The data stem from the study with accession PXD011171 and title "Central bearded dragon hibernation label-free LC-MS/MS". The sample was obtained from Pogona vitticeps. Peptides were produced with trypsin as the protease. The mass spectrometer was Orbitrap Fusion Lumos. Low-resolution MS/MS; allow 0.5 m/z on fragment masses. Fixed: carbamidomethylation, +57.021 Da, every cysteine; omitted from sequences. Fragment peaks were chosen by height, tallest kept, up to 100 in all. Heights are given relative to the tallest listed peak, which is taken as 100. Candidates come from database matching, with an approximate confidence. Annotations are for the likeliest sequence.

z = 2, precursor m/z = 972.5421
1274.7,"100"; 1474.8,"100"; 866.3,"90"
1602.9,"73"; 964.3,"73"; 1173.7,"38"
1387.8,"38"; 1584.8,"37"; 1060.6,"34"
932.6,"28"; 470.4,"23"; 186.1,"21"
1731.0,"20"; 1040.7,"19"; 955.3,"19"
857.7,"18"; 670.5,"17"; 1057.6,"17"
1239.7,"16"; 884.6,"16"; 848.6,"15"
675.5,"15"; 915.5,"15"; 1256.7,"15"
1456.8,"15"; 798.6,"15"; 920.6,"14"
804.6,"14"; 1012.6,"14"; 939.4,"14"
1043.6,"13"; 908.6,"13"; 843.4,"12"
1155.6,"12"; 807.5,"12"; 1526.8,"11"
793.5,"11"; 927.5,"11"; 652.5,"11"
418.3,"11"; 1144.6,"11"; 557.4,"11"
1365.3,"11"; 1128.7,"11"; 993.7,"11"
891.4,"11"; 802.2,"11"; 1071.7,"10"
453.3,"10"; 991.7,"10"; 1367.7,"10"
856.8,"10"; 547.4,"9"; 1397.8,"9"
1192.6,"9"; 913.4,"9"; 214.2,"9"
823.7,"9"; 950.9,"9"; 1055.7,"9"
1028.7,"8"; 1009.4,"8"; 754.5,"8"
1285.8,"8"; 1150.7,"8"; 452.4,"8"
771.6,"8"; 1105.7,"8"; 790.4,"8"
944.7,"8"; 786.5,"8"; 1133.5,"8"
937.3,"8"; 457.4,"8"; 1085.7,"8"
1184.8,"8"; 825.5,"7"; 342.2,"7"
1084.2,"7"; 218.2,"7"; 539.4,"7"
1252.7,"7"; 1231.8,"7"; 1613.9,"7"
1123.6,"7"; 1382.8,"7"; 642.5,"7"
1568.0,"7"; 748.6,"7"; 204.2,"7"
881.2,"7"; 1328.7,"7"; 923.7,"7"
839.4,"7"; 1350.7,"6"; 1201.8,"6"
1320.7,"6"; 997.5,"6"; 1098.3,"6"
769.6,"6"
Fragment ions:
218.2  y2
418.3  y4
547.4  y5
675.5  y6
804.6  y7
932.6  y8
1060.6  y9
1173.7  y10
1274.7  y11
1387.8  y12
1474.8  y13
1602.9  y14
802.2  y14^2+
1731.0  y15
866.3  y15^2+
214.2  b2
342.2  b3
470.4  b4
557.4  b5
670.5  b6
771.6  b7
884.6  b8
1012.6  b9
1397.8  b12
1526.8  b13
1613.9  b14
807.5  b14^2+
786.5  y7-H2O
1043.6  y9-NH3
1155.6  y10-H2O
1256.7  y11-H2O
1456.8  y13-H2O
452.4  b4-H2O
453.3  b4-NH3
539.4  b5-H2O
652.5  b6-H2O
754.5  b7-NH3
1123.6  b10-NH3
1252.7  b11-NH3
186.1  a2
642.5  a6
915.5  y8-NH3 or y16^2+
Assignment: NVKQSITLQQEKESIAK [99%]
Calculated monoisotopic mass: 1943.0688 Da
Precursor error: +0.5 ppm
Intensity explained: 58%
Source protein: ATP synthase subunit b (ATP5PB, A0A6J0SN53)
Location: 220-236
Organism: Pogona vitticeps
Neutral mass: 1943.070 Da